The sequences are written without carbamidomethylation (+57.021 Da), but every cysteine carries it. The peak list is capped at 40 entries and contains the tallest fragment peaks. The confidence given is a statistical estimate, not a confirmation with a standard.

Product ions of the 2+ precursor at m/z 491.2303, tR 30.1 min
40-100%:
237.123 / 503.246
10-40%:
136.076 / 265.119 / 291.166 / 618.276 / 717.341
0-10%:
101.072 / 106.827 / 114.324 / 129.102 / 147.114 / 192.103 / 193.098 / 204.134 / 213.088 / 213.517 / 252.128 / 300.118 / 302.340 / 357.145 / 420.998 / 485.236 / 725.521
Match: TYVDPDSGK
Assignment confidence: firm, 99%
Error: +1.0 ppm
Share of listed intensity explained: 87%
Backbone bonds with an ion: 6 of 8
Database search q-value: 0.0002
Taxon: Saccharomyces cerevisiae
Observed mass: 980.446 Da
Residues whose order the peaks leave open: T1-Y2, P5-D6
Matched peaks: 147.114: y1, 204.134: y2, 291.166: y3, 503.246: y5, 252.128: y5^2, 618.276: y6, 717.341: y7, 265.119: b2, 129.102: y1-18, 485.236: y5-18, 237.123: a2, 213.088: internal DP, 300.118: internal PDS, 136.076: imm Y

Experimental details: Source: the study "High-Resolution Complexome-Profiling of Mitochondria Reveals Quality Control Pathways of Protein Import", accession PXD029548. Origin (species): Saccharomyces cerevisiae. Sample details: material: isolated mitochondria; extract: digitonin-solubilised protein complexes, blue native gel slice; fraction: gel slice 113. Digestion protease: trypsin. MS used: Orbitrap Exploris 480.